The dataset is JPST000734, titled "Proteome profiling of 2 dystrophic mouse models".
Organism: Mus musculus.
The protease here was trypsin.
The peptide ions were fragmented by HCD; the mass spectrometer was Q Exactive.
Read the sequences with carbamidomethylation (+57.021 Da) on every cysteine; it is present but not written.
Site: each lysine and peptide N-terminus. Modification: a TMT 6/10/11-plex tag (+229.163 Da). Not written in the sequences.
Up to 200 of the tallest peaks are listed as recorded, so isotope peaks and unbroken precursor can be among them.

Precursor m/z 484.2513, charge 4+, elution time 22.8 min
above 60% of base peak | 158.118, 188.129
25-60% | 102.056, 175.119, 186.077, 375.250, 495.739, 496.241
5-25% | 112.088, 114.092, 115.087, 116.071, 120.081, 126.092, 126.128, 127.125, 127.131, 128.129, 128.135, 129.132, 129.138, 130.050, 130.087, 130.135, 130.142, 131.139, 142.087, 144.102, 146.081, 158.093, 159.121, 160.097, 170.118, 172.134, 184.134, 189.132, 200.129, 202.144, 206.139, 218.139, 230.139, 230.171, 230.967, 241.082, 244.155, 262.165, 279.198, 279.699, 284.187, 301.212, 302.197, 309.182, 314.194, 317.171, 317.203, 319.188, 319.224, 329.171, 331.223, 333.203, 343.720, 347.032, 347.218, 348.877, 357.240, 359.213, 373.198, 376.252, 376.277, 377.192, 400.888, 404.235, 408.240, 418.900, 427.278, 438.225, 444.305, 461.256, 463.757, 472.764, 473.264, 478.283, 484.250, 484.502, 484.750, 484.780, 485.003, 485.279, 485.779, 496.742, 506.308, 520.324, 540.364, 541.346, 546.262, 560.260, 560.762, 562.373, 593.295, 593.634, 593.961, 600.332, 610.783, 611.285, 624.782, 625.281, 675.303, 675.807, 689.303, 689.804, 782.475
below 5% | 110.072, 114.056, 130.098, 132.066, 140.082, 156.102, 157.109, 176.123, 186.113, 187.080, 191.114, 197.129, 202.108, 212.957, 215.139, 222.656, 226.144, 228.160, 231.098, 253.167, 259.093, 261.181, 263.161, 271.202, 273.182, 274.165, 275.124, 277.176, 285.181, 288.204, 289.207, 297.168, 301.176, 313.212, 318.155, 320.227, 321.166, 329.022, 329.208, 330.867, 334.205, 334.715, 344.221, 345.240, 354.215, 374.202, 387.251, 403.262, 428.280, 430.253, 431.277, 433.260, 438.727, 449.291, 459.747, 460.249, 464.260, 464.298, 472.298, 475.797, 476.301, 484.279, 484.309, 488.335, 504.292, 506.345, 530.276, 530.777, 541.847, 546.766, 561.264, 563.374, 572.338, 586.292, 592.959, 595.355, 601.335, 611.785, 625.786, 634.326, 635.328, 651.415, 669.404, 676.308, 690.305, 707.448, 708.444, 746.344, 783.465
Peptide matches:
1) SSGREEDEEELLRR [99%]
Elemental formula: C75[13C]4H133N24[15N]O31 | Calculated mass: 1932.9704 Da | Mass error: +2.9 ppm | Bonds covered: 12 of 13 | Source protein: Actin-binding LIM protein 1 (Ablim1, Q8K4G5) | Location: 670-683 | Observed mass: 1932.976 Da
Peaks accounted for:
- y(1), 175.119
- y(2), 331.223
- y(3), 444.305
- y(3)++, 222.656
- y(4)++, 279.198
- y(5)++, 343.720
- y(6)++, 408.240
- y(7)++, 472.764
- y(8)++, 530.276
- b(1), 317.203
- b(2), 404.235
- b(3), 461.256
- b(4)++, 309.182
- b(6)++, 438.225
- b(7)++, 495.739
- b(8)++, 560.260
- b(9)++, 624.782
- b(10)++, 689.303
- y(1)-H2O, 157.109
- y(1)-NH3, 158.093
- y(2)-H2O, 313.212
- y(2)-NH3, 314.194
- y(3)-NH3, 427.278
- y(4)-NH3, 540.364
- y(5)-NH3, 669.404
- y(5)-H2O++, 334.715
- y(7)-H2O++, 463.757
- b(4)-NH3, 600.332
- a(3), 433.260
- p++++, 484.250
- immonium E, 102.056
- immonium R-NH3, 112.088
- whole tag, 230.171
- tag reporter, 126.128
- tag reporter, 127.125
- tag reporter, 127.131
- tag reporter, 128.129
- tag reporter, 128.135
- tag reporter, 129.132
- tag reporter, 129.138
- tag reporter, 130.135
- tag reporter, 130.142
- tag reporter, 131.139
- y(1) 13C, 176.123
- y(4)++ 13C, 279.699
- y(5)++ 13C, 344.221
- y(3)-NH3 13C, 428.280
- b(6)++ 13C, 438.727
- y(7)-H2O++ 13C, 464.260
- y(7)++ 13C, 473.264
- p++++ 13C, 484.502
- p++++ 13C2, 484.750
- p++++ 13C3, 485.003
- b(7)++ 13C, 496.241
- b(7)++ 13C2, 496.742
- y(8)++ 13C, 530.777
- b(8)++ 13C, 560.762
- b(8)++ 13C2, 561.264
- b(4)-NH3 13C, 601.335
- b(9)++ 13C, 625.281
- b(9)++ 13C2, 625.786
- b(10)++ 13C, 689.804
- b(10)++ 13C2, 690.305